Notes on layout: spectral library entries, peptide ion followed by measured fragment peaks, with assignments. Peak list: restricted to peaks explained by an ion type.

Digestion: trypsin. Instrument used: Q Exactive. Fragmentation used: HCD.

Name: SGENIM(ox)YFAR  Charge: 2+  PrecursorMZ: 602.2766
[
1059.483(5) y8
995.499(5) y8-CH4SO
930.447(31) y7
913.424(5) y7-NH3
866.452(26) y7-CH4SO
816.408(36) y6
752.407(22) y6-CH4SO
703.321(100) y5
639.323(57) y5-CH4SO
631.238(3) b6-NH3
593.766(5) p-NH3^2
584.269(6) b6-CH4SO
570.278(2) p-CH4SO^2
556.287(65) y4
501.231(13) b5
484.204(15) b5-NH3
473.235(12) a5
408.706(5) y6^2
393.224(38) y3
388.146(25) b4
371.119(20) b4-NH3
360.151(4) a4
352.163(5) y5^2
301.114(9) internal-GEN
274.103(25) b3
256.092(7) b3-H2O
246.156(31) y2
244.093(19) internal-EN
228.134(12) internal-NI
226.082(8) internal-EN-H2O
216.097(3) internal-EN-CO
200.139(22) internal-NI-CO
187.071(14) internal-GE
175.119(34) y1
159.076(6) internal-GE-CO
158.092(2) y1-NH3
145.061(39) b2
136.076(14) imm(Y)
120.081(12) imm(F)
117.066(14) a2
102.055(33) imm(E)
86.097(47) imm(L/I)
84.045(11) imm(E-H2O)
]
Posterior probability: 0.99

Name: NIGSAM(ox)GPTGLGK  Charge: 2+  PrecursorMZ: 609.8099
[
991.485(51) y11
973.479(5) y11-H2O
934.467(8) y10
927.488(18) y11-CH4SO
847.432(7) y9
776.396(8) y8
712.397(3) y8-CH4SO
629.361(16) y7
600.810(4) p-H2O^2
572.340(5) y6
552.793(4) y12^2
496.248(2) y11^2
487.243(5) y11-H2O^2
424.225(2) y9^2
374.240(4) y4
372.192(2) b4
317.221(2) y3
285.155(4) b3
268.128(3) b3-NH3
228.134(29) b2
211.108(2) b2-NH3
204.134(15) y2
200.139(100) a2
186.123(2) y2-H2O
171.114(3) internal-IG
155.082(3) internal-GP
147.113(7) y1
143.117(2) internal-IG-CO
130.086(3) y1-NH3
129.102(8) y1-H2O
86.097(29) imm(L/I)
]
Posterior probability: 0.99

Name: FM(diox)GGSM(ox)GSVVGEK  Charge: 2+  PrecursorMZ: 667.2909
[
1186.508(12) y12
1023.475(86) y11
966.451(8) y10
959.480(33) y11-CH4SO
909.431(10) y9
822.402(10) y8
804.398(13) y8-H2O
675.368(27) y7
635.295(5) p-CH4SO^2
593.756(11) y12^2
432.244(21) y4
368.126(11) b3
333.177(46) y3
311.105(92) b2
283.110(49) a2
147.112(30) y1
130.086(10) y1-NH3
129.102(29) y1-H2O
120.081(100) imm(F)
]
Posterior probability: 0.90